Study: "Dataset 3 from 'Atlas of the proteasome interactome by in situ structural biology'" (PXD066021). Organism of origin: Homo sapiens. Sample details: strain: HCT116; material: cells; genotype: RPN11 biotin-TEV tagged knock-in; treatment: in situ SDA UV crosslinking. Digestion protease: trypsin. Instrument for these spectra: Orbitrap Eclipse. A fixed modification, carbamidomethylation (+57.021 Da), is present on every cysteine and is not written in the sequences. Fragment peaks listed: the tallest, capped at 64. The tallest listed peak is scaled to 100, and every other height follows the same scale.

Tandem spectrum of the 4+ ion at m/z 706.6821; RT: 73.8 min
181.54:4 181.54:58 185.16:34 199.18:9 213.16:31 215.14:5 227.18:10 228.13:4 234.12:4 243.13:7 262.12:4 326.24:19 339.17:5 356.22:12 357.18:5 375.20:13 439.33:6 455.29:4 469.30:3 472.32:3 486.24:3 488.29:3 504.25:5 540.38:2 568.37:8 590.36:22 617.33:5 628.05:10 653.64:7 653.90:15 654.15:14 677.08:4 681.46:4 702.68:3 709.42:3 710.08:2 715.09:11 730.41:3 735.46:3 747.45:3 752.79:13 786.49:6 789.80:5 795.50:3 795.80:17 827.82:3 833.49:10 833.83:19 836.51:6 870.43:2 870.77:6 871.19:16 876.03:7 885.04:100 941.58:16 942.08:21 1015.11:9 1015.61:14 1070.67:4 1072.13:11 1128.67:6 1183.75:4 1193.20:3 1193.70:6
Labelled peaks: 472.32 -> y4 | 1070.67 -> y9 | 1183.75 -> y10 | 735.46 -> y13^2 | 836.51 -> y15^2 | 885.04 -> y16^2 | 590.36 -> y16^3 | 941.58 -> y17^2 | 628.05 -> y17^3 | 1015.11 -> y18^2 | 677.08 -> y18^3 | 1072.13 -> y19^2 | 715.09 -> y19^3 | 1128.67 -> y20^2 | 752.79 -> y20^3 | 1193.20 -> y21^2 | 795.80 -> y21^3 | 833.49 -> y22^3 | 871.19 -> y23^3 | 653.64 -> y23^4 | 213.16 -> b2 | 326.24 -> b3 | 439.33 -> b4 | 568.37 -> b5 | 681.46 -> b6 | 795.50 -> b7 | 876.03 -> y16-18^2 | 185.16 -> a2 | 540.38 -> a5 | 199.18 -> LL-28 internal | 215.14 -> LT internal | 227.18 -> LL internal | 228.13 -> LN internal | 234.12 -> NF-28 internal | 243.13 -> LE internal | 262.12 -> NF internal | 339.17 -> ELN-18 internal | 356.22 -> LLE internal | 357.18 -> ELN internal | 375.20 -> LNF internal | 455.29 -> VLLE internal | 469.30 -> LLEL internal | 488.29 -> LNFL internal | 504.25 -> ELNF internal | 653.90 -> y23^4 M+1 | 654.15 -> y23^4 M+2 | 833.83 -> y22^3 M+1 | 942.08 -> y17^2 M+1 | 1015.61 -> y18^2 M+1 | 1193.70 -> y21^2 M+1
Best hit: LVLLELNFLPTTGTKLTKQQLILAR
Posterior probability: 99%
Other contenders: -
Protein: 26S proteasome non-ATPase regulatory subunit 8 (PSMD8, P48556) | Protein's organism: Homo sapiens | Precursor neutral mass: 2822.699 Da | Order taken from the database: L1-V2, G13-K15, T17-L21, I22-R25